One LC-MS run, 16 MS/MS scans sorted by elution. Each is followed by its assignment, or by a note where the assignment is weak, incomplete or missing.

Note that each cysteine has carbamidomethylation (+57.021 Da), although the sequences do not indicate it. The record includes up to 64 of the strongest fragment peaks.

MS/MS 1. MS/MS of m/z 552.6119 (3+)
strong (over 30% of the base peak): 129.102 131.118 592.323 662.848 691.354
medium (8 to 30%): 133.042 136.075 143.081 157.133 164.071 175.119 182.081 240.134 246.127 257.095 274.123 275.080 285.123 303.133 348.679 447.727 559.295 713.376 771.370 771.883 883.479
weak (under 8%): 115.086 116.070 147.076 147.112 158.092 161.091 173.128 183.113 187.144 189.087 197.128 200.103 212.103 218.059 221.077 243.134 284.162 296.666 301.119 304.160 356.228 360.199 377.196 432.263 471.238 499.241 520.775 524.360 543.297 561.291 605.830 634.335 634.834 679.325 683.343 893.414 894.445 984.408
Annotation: {"175.12": "y(1) +R", "360.20": "y(4) +AGG", "559.30": "y(6) +AQ", "883.48": "y(9) +PNL", "605.83": "y(13)^2+", "634.34": "y(14)^2+ +G", "662.85": "y(15)^2+ +G", "691.35": "y(16)^2+ +G", "771.37": "y(17)^2+ +C", "274.12": "b(2) +LC", "158.09": "y(1)-NH3", "471.24": "y(5)-NH3", "246.13": "a(2)", "275.08": "int(CGG)", "133.04": "C(cam) immonium", "634.83": "y(14)^2+ M+1"}
Proposed peptide: LCGGGGGGRPNLAQAGGR selected as M+1
How sure: 0.95
Mods: only the fixed ones
Formula: C65H111N27O22S
Calculated mass: 1653.8118 Da
Matched intensity: 38%

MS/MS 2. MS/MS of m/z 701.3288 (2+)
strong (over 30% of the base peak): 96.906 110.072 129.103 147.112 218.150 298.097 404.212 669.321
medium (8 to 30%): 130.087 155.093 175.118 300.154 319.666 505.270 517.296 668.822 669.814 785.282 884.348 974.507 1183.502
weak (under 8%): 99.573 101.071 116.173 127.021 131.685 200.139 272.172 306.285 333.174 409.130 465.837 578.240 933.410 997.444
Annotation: {"147.11": "y(1) +K", "218.15": "y(2) +A", "333.17": "y(3) +D", "404.21": "y(4) +A", "517.30": "y(5) +I", "974.51": "y(10)", "298.10": "b(2) +HC", "785.28": "b(7)", "884.35": "b(8) +V", "997.44": "b(9) +I", "1183.50": "b(11) +AD", "129.10": "y(1)-H2O", "130.09": "y(1)-NH3", "200.14": "y(2)-H2O", "409.13": "b(3)-H2O", "300.15": "int(IAD)", "110.07": "H immonium"}
Proposed peptide: HCESGDVVIADAK selected as M+1
How sure: 0.99
Mods: only the fixed ones
Formula: C57H93N17O22S
Calculated mass: 1399.6402 Da
Matched intensity: 66%

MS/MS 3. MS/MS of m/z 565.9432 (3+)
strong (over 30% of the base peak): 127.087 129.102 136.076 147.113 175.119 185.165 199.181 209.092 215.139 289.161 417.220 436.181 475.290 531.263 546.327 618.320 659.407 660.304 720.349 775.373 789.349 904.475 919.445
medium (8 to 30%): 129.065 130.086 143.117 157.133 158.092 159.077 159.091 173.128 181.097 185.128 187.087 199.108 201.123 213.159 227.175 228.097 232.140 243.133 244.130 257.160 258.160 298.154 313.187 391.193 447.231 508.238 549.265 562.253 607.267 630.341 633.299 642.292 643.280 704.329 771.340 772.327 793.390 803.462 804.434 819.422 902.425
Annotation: {"175.12": "y(1) +R", "232.14": "y(2) +G", "289.16": "y(3) +G", "417.22": "y(4) +Q", "531.26": "y(5) +N", "660.30": "y(6) +E", "789.35": "y(7) +E", "902.43": "y(8) +L", "793.39": "b(6)", "158.09": "y(1)-NH3", "642.29": "y(6)-H2O", "643.28": "y(6)-NH3", "771.34": "y(7)-H2O", "772.33": "y(7)-NH3", "775.37": "b(6)-H2O", "258.16": "a(2)", "508.24": "int(KDTY)", "136.08": "Y immonium", "159.09": "W immonium"}
Proposed peptide: VWKDTYLEENQGGR selected as M+1
How sure: 0.99
Mods: none
Formula: C74H111N21O25
Calculated mass: 1693.8060 Da
Matched intensity: 38%

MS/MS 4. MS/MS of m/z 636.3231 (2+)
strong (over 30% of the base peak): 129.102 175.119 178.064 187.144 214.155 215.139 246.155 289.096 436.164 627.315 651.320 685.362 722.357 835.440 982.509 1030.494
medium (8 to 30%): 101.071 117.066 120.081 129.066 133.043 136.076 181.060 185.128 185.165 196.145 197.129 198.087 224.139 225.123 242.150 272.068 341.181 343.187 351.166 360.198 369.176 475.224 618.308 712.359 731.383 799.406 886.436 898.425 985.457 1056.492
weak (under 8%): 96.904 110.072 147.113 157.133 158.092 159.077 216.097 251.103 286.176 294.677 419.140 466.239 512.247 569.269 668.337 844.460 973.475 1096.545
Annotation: {"175.12": "y(1) +R", "246.16": "y(2) +A", "360.20": "y(3) +N", "475.22": "y(4) +N[+0.9840]", "685.36": "y(6) +PL", "343.19": "y(6)^2+", "799.41": "y(7) +N", "886.44": "y(8) +S", "973.48": "y(9) +S", "1030.49": "y(10) +G", "242.15": "b(2) +QL", "158.09": "y(1)-NH3", "668.34": "y(6)-NH3", "224.14": "b(2)-H2O", "225.12": "b(2)-NH3", "369.18": "b(4)-NH3", "569.27": "b(6)-H2O", "101.07": "a(1)", "214.16": "a(2)", "627.32": "prec-H2O^2+"}
Proposed peptide: QLGSSNPLN[+0.9840]NAR
How sure: 0.75
Runners-up: QLGSSNPLNN[+0.9840]AR (0.20)
Too few site-determining ions to place the modification firmly.

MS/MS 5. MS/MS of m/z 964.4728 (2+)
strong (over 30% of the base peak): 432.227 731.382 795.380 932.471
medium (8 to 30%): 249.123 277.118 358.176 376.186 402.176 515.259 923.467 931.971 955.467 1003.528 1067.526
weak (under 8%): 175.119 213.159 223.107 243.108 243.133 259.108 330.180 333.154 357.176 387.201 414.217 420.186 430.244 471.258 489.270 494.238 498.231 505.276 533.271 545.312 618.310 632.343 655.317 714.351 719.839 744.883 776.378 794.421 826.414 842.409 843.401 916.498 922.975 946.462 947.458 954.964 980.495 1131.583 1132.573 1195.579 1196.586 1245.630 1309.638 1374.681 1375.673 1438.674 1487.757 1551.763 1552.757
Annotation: {"175.12": "y(1) +R", "494.24": "y(4) +TAM[+15.9949]", "795.38": "y(7) +PGF", "923.47": "y(8) +K", "980.50": "y(9) +G", "1067.53": "y(10) +S", "1195.58": "y(11) +Q", "1309.64": "y(12) +N", "655.32": "y(12)^2+", "1438.67": "y(13) +E", "719.84": "y(13)^2+", "1551.76": "y(14) +L", "776.38": "y(14)^2+", "277.12": "b(2) +EF", "376.19": "b(3) +V", "489.27": "b(4) +L", "618.31": "b(5) +E", "1132.57": "b(10)", "731.38": "y(7)-CH4SO", "916.50": "y(9)-CH4SO", "1003.53": "y(10)-CH4SO", "1131.58": "y(11)-CH4SO", "1245.63": "y(12)-CH4SO", "1374.68": "y(13)-CH4SO", "1487.76": "y(14)-CH4SO", "259.11": "b(2)-H2O", "358.18": "b(3)-H2O", "471.26": "b(4)-H2O", "714.35": "b(6)-H2O", "842.41": "b(7)-H2O", "249.12": "a(2)", "931.97": "prec-CH4SO^2+", "954.96": "prec-H2O^2+", "955.47": "prec-NH3^2+", "357.18": "int(LEN)", "430.24": "int(KPGF)", "932.47": "prec-CH4SO^2+ M+1", "1196.59": "y(11) M+1", "1375.67": "y(13)-CH4SO M+1", "1552.76": "y(14) M+1"}
Proposed peptide: EFVLENQSGKPGFTAM[+15.9949]R selected as M+1
How sure: 0.99
Mods: oxidation on M16
Formula: C84H131N23O27S
Calculated mass: 1925.9305 Da
Matched intensity: 66%

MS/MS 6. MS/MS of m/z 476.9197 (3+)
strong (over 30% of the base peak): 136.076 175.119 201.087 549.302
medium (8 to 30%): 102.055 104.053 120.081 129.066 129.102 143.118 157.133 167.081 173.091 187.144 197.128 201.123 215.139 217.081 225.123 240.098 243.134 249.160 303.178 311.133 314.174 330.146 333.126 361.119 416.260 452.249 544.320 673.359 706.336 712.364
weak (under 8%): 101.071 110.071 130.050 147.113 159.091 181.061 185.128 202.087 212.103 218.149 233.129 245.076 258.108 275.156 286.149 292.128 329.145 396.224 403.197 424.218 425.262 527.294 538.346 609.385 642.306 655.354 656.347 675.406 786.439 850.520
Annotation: {"175.12": "y(1) +R", "303.18": "y(2) +Q", "416.26": "y(3) +L", "544.32": "y(4) +Q", "673.36": "y(5) +E", "786.44": "y(6) +I", "258.11": "b(2) +EQ", "329.15": "b(3) +A", "642.31": "b(6) +IAE", "286.15": "y(2)-NH3", "527.29": "y(4)-NH3", "655.35": "y(5)-H2O", "240.10": "b(2)-H2O", "311.13": "b(3)-H2O", "424.22": "b(4)-H2O", "102.06": "a(1)", "101.07": "Q immonium"}
Proposed peptide: EQAIAEIEQLQR selected as M+1
How sure: 0.99
Mods: none
Formula: C60H102N18O22
Calculated mass: 1426.7416 Da
Matched intensity: 28%

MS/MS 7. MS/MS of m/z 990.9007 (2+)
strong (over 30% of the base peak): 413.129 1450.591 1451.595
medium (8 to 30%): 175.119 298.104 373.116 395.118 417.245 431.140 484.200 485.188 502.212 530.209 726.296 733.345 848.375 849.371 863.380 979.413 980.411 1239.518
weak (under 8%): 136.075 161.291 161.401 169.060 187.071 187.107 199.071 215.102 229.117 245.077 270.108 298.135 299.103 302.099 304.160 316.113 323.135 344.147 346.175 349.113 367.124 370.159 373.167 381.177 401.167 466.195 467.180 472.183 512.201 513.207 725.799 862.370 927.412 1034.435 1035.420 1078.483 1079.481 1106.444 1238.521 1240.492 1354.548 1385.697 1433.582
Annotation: {"175.12": "y(1) +R", "304.16": "y(2) +E", "417.25": "y(3) +L", "733.35": "y(6) +SND", "848.38": "y(7) +D", "979.41": "y(8) +M", "1078.48": "y(9) +V", "1238.52": "y(10) +C", "1450.59": "y(12) +PD", "725.80": "y(12)^2+", "187.07": "b(2) +EG", "316.11": "b(3) +E", "431.14": "b(4) +D", "530.21": "b(5) +V", "169.06": "b(2)-H2O", "298.10": "b(3)-H2O", "413.13": "b(4)-H2O", "512.20": "b(5)-H2O", "502.21": "a(5)", "302.10": "int(GED)", "344.15": "int(EDV)", "373.12": "int(PDC)", "401.17": "int(GEDV)", "472.18": "int(VPDC)", "513.21": "b(5)-H2O M+1", "726.30": "y(12)^2+ M+1", "849.37": "y(7) M+1", "980.41": "y(8) M+1", "1079.48": "y(9) M+1", "1239.52": "y(10) M+1", "1451.60": "y(12) M+1"}
Proposed peptide: EGEDVPDCVMDSNDLER selected as M+1
How sure: 0.99
Mods: only the fixed ones
Formula: C77H122N22O35S2
Calculated mass: 1978.7884 Da
Matched intensity: 72%

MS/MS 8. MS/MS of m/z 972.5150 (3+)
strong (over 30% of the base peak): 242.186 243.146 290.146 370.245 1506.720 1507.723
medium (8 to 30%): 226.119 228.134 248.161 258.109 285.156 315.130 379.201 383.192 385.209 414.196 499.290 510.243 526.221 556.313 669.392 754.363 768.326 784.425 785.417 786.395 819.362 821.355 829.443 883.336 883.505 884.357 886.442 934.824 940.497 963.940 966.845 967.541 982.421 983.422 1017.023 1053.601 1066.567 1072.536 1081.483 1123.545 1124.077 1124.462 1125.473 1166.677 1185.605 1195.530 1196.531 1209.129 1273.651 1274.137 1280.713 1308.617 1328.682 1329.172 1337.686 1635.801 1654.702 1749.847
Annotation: {"248.16": "y(2) +TK", "379.20": "y(3) +M", "510.24": "y(4) +M", "768.33": "y(6) +EE", "883.34": "y(7) +D", "982.42": "y(8) +V", "1081.48": "y(9) +V", "1196.53": "y(10) +N[+0.9840]", "1507.72": "y(13) +PTL", "754.36": "y(13)^2+", "1635.80": "y(14) +K", "1749.85": "y(15) +N", "1017.02": "y(18)^2+ +GLI", "1066.57": "y(19)^2+ +V", "1124.08": "y(20)^2+ +D", "1209.13": "y(22)^2+ +GI", "1273.65": "y(23)^2+ +E", "1337.69": "y(24)^2+ +Q", "242.19": "b(2) +LK", "370.25": "b(3) +Q", "499.29": "b(4) +E", "556.31": "b(5) +G", "669.39": "b(6) +I", "784.43": "b(7) +D", "883.51": "b(8) +V", "940.50": "b(9) +G", "1053.60": "b(10) +L", "1166.68": "b(11) +I", "1280.71": "b(12) +N", "967.54": "b(18)^2+", "1328.68": "y(24)-H2O^2+", "1329.17": "y(24)-NH3^2+", "966.85": "prec-NH3^3+", "228.13": "int(IN)", "243.15": "int(NK)", "258.11": "int(QE)", "315.13": "int(QEG)", "385.21": "int(GIDV)", "983.42": "y(8) M+1"}
Proposed peptide: LKQEGIDVGLINKPTLN[+0.9840]VVDEEMMTK
How sure: 0.50
Runners-up: LKQEGIDVGLIN[+0.9840]KPTLNVVDEEMMTK (0.10)
Too few site-determining ions to place the modification firmly.

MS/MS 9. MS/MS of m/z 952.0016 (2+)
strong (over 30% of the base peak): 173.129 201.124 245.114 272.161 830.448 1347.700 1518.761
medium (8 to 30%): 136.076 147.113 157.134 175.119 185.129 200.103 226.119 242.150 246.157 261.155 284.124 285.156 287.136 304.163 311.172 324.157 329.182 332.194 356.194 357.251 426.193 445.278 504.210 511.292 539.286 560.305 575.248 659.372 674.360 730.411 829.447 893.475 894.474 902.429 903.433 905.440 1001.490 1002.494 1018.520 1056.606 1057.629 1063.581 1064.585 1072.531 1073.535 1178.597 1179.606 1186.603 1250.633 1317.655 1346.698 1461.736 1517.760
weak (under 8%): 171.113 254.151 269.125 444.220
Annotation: {"147.11": "y(1) +K", "261.16": "y(2) +N", "332.19": "y(3) +A", "445.28": "y(4) +I", "560.31": "y(5) +D", "659.37": "y(6) +V", "730.41": "y(7) +A", "893.48": "y(8) +Y", "1063.58": "y(10) +GI", "1178.60": "y(11) +D", "1346.70": "y(13) +PA", "1517.76": "y(15) +GN", "201.12": "b(2) +SI", "272.16": "b(3) +A", "254.15": "b(3)-H2O", "539.29": "b(6)-NH3", "173.13": "a(2)", "242.15": "int(AIG)", "269.13": "int(GNP)", "284.12": "int(PAD)", "285.16": "int(IGN)", "356.19": "int(AIGN)", "136.08": "Y immonium", "894.47": "y(8) M+1", "1064.59": "y(10) M+1", "1179.61": "y(11) M+1", "1347.70": "y(13) M+1", "1518.76": "y(15) M+1"}
Proposed peptide: SIAIGNPADGIYAVDIANK selected as M+1
How sure: 0.85
Runners-up: SIAIGN[+0.9840]PADGIYAVDIANK (0.10)
A deamidated peptide is hard to tell from a heavier isotope of the unmodified one.
Mods: none
Formula: C84H136N22O28
Calculated mass: 1900.9894 Da
Matched intensity: 59%

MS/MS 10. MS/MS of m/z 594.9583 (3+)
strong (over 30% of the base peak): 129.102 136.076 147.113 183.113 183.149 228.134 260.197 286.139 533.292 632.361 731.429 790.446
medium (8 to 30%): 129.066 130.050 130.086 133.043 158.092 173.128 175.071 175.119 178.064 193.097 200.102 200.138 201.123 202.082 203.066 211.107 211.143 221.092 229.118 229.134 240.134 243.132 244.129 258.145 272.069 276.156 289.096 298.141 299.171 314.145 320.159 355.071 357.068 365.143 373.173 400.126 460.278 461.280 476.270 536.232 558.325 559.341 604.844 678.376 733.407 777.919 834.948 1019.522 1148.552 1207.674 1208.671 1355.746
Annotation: no ion series assigned
Proposed peptide: no confident match

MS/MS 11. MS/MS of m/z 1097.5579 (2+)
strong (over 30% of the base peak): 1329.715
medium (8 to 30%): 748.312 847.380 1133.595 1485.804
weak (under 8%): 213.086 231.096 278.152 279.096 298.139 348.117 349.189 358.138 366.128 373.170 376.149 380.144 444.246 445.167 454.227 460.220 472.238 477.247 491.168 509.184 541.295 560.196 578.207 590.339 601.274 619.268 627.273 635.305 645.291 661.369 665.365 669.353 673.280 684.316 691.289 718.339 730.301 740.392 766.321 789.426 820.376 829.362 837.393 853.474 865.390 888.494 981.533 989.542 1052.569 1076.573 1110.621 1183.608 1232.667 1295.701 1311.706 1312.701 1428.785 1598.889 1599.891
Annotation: {"278.15": "y(2) +MK", "349.19": "y(3) +A", "477.25": "y(4) +Q", "661.37": "y(6) +AI", "789.43": "y(7) +Q", "888.49": "y(8) +V", "989.54": "y(9) +T", "1076.57": "y(10) +S", "1133.60": "y(11) +G", "1232.67": "y(12) +V", "1329.72": "y(13) +P", "665.37": "y(13)^2+", "1428.79": "y(14) +V", "1485.80": "y(15) +G", "1598.89": "y(16) +L", "231.10": "b(2) +ET", "509.18": "b(4) +YN[+0.9840]", "766.32": "b(7) +SLG", "865.39": "b(8) +V", "460.22": "y(4)-NH3", "1311.71": "y(13)-H2O", "213.09": "b(2)-H2O", "376.15": "b(3)-H2O", "578.21": "b(5)-H2O", "691.29": "b(6)-H2O", "748.31": "b(7)-H2O", "847.38": "b(8)-H2O", "837.39": "a(8)", "279.10": "int(YN[+0.9840])", "348.12": "int(YN[+0.9840]S-H2O)", "366.13": "int(YN[+0.9840]S)", "373.17": "int(N[+0.9840]SLG)", "380.14": "int(TYN[+0.9840])", "541.30": "int(PVGSTV)", "1312.70": "y(13)-H2O M+1", "1599.89": "y(16) M+1"}
Proposed peptide: ETYN[+0.9840]SLGVPVGSTVQAIQAMK
How sure: 0.99
Mods: deamidation on N4
Formula: C95H156N24O33S
Calculated mass: 2193.0987 Da
Error: +1.1 ppm
Matched intensity: 75%

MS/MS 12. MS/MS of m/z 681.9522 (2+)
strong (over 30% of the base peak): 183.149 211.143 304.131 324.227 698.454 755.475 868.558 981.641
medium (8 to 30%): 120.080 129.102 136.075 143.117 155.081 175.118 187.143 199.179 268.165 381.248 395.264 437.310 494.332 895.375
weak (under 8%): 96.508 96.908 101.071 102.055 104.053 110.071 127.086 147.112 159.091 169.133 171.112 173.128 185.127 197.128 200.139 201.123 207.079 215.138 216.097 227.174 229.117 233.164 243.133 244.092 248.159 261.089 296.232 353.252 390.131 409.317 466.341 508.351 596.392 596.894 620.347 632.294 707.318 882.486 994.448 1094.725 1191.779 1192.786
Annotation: {"175.12": "y(1) +R", "698.45": "y(6)", "755.48": "y(7) +G", "868.56": "y(8) +L", "981.64": "y(9) +I", "1094.73": "y(10) +I", "1191.78": "y(11) +P", "596.39": "y(11)^2+", "171.11": "b(2) +AV", "268.17": "b(3) +P", "381.25": "b(4) +I", "494.33": "b(5) +I", "143.12": "a(2)", "353.25": "a(4)", "324.23": "int(PII)", "437.31": "int(PIIL)", "596.89": "y(11)^2+ M+1", "1192.79": "y(11) M+1"}
Proposed peptide: AVPIILGPVTLLR selected as M+1
How sure: 0.99
Mods: none
Formula: C65H116N16O15
Calculated mass: 1360.8806 Da
Matched intensity: 48%

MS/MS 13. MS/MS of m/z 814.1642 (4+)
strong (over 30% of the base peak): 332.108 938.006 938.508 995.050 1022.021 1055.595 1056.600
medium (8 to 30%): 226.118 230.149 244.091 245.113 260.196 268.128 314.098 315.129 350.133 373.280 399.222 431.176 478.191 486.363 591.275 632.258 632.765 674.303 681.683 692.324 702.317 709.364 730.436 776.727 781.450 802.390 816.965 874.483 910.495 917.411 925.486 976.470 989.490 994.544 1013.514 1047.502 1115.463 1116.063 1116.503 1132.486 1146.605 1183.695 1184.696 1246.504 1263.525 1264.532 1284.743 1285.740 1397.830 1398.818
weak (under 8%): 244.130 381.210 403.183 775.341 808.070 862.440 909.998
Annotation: {"260.20": "y(2) +LK", "373.28": "y(3) +L", "486.36": "y(4) +L", "730.44": "y(6) +ED", "332.11": "b(3) +DTD", "431.18": "b(4) +V", "674.30": "b(6) +DK", "775.34": "b(7) +T", "1132.49": "b(10) +WGN", "314.10": "b(3)-H2O", "1115.46": "b(10)-NH3", "403.18": "a(4)"}
Proposed peptide: DTDVDKTWGNM[+15.9949]LGADAYLTKPVDEDLLLK selected as M+1
How sure: 0.70
Runners-up: DTDVDKTWGNMLGADAYLTKP[+15.9949]VDEDLLLK selected as M+1 (0.15)
Too few site-determining ions to place the modification firmly.

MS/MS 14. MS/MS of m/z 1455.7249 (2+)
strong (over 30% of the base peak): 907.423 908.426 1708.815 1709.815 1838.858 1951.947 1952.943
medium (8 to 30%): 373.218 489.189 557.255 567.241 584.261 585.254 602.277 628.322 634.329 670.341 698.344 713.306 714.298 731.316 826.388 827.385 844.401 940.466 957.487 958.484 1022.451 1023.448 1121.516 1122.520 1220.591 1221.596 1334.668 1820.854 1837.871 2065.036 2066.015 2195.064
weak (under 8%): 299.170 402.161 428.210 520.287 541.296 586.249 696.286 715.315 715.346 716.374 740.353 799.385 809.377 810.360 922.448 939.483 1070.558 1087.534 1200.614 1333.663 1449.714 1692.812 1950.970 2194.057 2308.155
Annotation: {"373.22": "y(3) +PTR", "520.29": "y(4) +F", "634.33": "y(5) +N", "907.42": "y(8) +GTD", "1022.45": "y(9) +D", "1121.52": "y(10) +V", "1220.59": "y(11) +V", "1333.66": "y(12) +I", "1708.82": "y(15) +PYD", "1837.87": "y(16) +E", "602.28": "b(6)", "844.40": "b(8) +LE", "957.49": "b(9) +I", "1070.56": "b(10) +I", "584.26": "b(6)-H2O", "585.25": "b(6)-NH3", "826.39": "b(8)-H2O", "827.39": "b(8)-NH3", "939.48": "b(9)-H2O", "940.47": "b(9)-NH3", "299.17": "int(NAL)", "402.16": "int(SENA)", "428.21": "int(ENAL)", "908.43": "y(8) M+1", "958.48": "b(9) M+1", "1023.45": "y(9) M+1", "1122.52": "y(10) M+1", "1221.60": "y(11) M+1", "1334.67": "y(12) M+1", "1709.82": "y(15) M+1"}
Proposed peptide: LSSENALEIIEPYDIVVDGTDNFPTR selected as M+3
How sure: 0.95
Runners-up: LSSENAELIIEPYDIVVDGTDNFPTR selected as M+3 (0.05)
The order of two neighbouring residues is in doubt.
Mods: none
Formula: C128H199N31O46
Calculated mass: 2906.4185 Da
Matched intensity: 58%

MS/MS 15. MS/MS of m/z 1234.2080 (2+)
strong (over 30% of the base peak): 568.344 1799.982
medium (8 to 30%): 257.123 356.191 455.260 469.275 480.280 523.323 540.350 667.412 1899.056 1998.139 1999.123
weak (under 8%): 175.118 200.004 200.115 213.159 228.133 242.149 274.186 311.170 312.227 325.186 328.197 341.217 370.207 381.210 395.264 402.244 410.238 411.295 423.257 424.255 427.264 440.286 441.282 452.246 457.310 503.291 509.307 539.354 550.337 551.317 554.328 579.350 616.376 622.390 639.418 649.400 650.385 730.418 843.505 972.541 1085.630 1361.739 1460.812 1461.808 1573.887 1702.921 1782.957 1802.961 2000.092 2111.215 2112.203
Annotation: {"175.12": "y(1) +R", "274.19": "y(2) +V", "402.24": "y(3) +Q", "503.29": "y(4) +T", "616.38": "y(5) +L", "730.42": "y(6) +N", "843.51": "y(7) +L", "972.54": "y(8) +E", "1085.63": "y(9) +L", "1361.74": "y(11) +EF", "1460.81": "y(12) +V", "1573.89": "y(13) +L", "1702.92": "y(14) +E", "1799.98": "y(15) +P", "1899.06": "y(16) +V", "1998.14": "y(17) +V", "2111.22": "y(18) +L", "257.12": "b(3) +GAQ", "356.19": "b(4) +V", "469.28": "b(5) +L", "568.34": "b(6) +V", "667.41": "b(7) +V", "1782.96": "y(15)-NH3", "452.25": "b(5)-NH3", "550.34": "b(6)-H2O", "551.32": "b(6)-NH3", "649.40": "b(7)-H2O", "650.39": "b(7)-NH3", "328.20": "a(4)", "441.28": "a(5)", "540.35": "a(6)", "639.42": "a(7)", "213.16": "int(VL)", "228.13": "int(QV)", "312.23": "int(VLV)", "341.22": "int(QVL)", "411.30": "int(VLVV)", "440.29": "int(QVLV)", "1461.81": "y(12) M+1", "2112.20": "y(18) M+1"}
Proposed peptide: GAQVLVVPELVEFLELNLTQVR selected as M+1
How sure: 0.99
Mods: none
Formula: C113H188N28O33
Calculated mass: 2465.3894 Da
Matched intensity: 78%

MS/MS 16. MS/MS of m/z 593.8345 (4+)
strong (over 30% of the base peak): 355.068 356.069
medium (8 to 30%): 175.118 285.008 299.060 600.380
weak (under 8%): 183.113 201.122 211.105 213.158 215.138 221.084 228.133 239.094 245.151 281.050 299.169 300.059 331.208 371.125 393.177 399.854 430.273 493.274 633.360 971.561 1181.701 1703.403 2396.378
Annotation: {"175.12": "y(1) +R", "331.21": "y(3) +GV", "430.27": "y(4) +V", "600.38": "y(6) +GL", "971.56": "y(9) +EEI", "1181.70": "y(11) +PI", "213.16": "b(2) +LV", "633.36": "b(6)"}
Proposed peptide: LVTYGVVSGDVTPIEEIGLVGVR
How sure: 0.90
Mods: none
Formula: C107H178N26O34
Calculated mass: 2371.2999 Da
Error: +3.8 ppm
Matched intensity: 20%

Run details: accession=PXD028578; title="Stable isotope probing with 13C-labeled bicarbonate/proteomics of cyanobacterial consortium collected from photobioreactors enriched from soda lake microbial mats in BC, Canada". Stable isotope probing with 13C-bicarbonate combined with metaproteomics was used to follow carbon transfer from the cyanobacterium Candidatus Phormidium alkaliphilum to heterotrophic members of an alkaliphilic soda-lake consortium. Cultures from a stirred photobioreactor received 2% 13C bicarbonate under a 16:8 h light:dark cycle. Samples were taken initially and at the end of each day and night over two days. Cell pellets lysed in SDT buffer with bead beating and heating; FASP tryptic digestion; nanoLC on 50 cm PepMap C18 column, 260 min gradient, Q Exactive Plus Orbitrap; 13C/12C of peptides by Calis-p. Sample conditions: organism: cyanobacterial consortium (Candidatus Phormidium alkaliphilum with heterotrophic bacteria); material: cell pellet; treatment: 13C-bicarbonate (2% 13C); setting: stirred photobioreactor, 16:8 h light:dark. Proteins were digested with trypsin. Fragmented using HCD.